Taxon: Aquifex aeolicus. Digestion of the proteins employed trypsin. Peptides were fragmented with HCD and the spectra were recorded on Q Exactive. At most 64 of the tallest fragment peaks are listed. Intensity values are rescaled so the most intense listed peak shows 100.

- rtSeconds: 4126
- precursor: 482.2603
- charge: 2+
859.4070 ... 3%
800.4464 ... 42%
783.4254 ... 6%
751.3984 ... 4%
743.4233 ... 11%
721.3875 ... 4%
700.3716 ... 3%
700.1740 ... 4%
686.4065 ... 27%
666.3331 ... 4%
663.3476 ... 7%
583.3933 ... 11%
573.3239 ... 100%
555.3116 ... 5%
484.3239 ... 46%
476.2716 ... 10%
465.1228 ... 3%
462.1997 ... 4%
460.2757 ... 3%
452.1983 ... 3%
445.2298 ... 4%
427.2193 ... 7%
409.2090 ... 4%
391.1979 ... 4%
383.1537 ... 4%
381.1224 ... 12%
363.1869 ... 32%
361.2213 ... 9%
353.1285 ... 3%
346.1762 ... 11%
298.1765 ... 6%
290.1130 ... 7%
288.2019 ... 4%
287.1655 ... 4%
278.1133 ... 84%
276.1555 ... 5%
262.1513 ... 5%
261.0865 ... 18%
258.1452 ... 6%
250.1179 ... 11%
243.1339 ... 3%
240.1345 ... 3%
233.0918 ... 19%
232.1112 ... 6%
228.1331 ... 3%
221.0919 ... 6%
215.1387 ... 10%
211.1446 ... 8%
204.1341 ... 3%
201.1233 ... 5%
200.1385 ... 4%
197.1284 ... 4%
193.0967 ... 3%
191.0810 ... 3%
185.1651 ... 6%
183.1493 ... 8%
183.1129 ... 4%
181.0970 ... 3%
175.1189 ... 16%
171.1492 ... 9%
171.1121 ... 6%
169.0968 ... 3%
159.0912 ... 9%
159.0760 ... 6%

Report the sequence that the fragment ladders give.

The neutral mass is 962.506 Da for the 2+ precursor at m/z 482.2603.

In the y series, reading runs from the C-terminus and begins at water plus a proton (19.018):
y1 175.1189: +156.1011 = R
y? 484.3239: +309.2050 = a stretch that the mass alone does not identify
y? 583.3933: +99.0694 = V
y? 743.4233: +160.0300 = C(+57.02)
y? 800.4464: +57.0231 = G
Intact peptide (MH+) less the final y ion: 163.07 = Y

b series, reading in from the N-terminus, initial value a proton (1.007):
b2 221.0919: +220.0846 = perhaps G + Y (order unknown)
b3 381.1224: +160.0305 = C(+57.02)

Result: YGC[Carbamidomethyl]V(309.2050 Da)R, incomplete where a mass is shown.

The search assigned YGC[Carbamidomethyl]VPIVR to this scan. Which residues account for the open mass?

309.2050: PIV, 309.205 by calculation
Peptide mass: 962.501 Da (calculated).

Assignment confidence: 90%
Annotation:
y1	175.1189
a2	193.0967
b2	221.0919
a3	353.1285
b3	381.1224
y4	484.3239
y5	583.3933
y6	743.4233
y7-17	783.4254
y7	800.4464